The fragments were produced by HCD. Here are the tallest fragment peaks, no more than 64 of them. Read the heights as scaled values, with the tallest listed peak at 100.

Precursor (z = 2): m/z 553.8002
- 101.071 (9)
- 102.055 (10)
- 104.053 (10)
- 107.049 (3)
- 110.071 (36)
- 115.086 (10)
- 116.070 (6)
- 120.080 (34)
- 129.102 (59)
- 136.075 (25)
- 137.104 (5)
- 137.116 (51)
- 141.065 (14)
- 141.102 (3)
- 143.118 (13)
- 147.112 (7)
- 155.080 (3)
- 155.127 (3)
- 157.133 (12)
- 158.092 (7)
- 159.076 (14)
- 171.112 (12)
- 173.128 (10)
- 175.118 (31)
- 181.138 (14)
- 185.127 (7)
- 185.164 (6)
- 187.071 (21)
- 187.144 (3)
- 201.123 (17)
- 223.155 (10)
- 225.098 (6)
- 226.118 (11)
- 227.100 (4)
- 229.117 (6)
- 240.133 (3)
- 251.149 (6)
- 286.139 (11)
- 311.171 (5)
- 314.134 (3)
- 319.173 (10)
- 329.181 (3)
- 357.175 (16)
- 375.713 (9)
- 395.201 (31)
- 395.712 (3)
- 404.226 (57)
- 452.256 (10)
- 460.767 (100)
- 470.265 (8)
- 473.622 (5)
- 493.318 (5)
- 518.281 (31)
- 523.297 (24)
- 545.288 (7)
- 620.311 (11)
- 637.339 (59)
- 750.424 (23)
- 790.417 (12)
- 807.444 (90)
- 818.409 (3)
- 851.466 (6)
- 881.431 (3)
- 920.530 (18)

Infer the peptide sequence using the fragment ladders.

The 2+ precursor ion, m/z 553.8002, has neutral mass 1105.586 Da.

y ions in order from the C-terminus, measured from water plus a proton (19.018):
y1 175.118: +156.100 = R
y3 395.201: +220.083 = possibly G + Y (order not shown)
y4 523.297: +128.096 = K
y5 637.339: +114.042 = N
y6 750.424: +113.085 = L/I
y7 807.444: +57.020 = G
y8 920.530: +113.086 = L/I
MH+ minus the last y ion: 186.06 = possibly W, or A + D, or E + G (order not shown)

b ions read from the N-terminal end; the starting point is a proton (1.007):
b 187.071: +186.064 = possibly W, or A + D, or E + G (order not shown)
b 357.175: +170.104 = possibly A + V, or G + L/I (order not shown)

Result: <186.064>LGLNK<220.083>R, incomplete where a mass is shown. Each L may be isoleucine.

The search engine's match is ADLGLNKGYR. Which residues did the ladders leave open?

186.064 = AD (calculated 186.064)
220.083 = GY (calculated 220.085)
Whole peptide: calculated 1105.588 Da, measured 1105.586.

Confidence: 99%
Marked peaks: 136.08 = imm. Y, 143.12 = LG-CO internal, 158.09 = y1-NH3, 159.08 = a2, 171.11 = LG internal, 175.12 = y1, 187.07 = b2, 201.12 = DL-CO internal, 229.12 = DL internal, 286.14 = DLG internal, 319.17 = y5^2, 329.18 = a4, 357.18 = b4, 375.71 = y6^2, 395.20 = y3, 395.71 = y7-NH3^2, 404.23 = y7^2, 460.77 = y8^2, 518.28 = y9^2, 523.30 = y4, 545.29 = p-NH3^2, 620.31 = y5-NH3, 637.34 = y5, 750.42 = y6, 790.42 = y7-NH3, 807.44 = y7, 920.53 = y8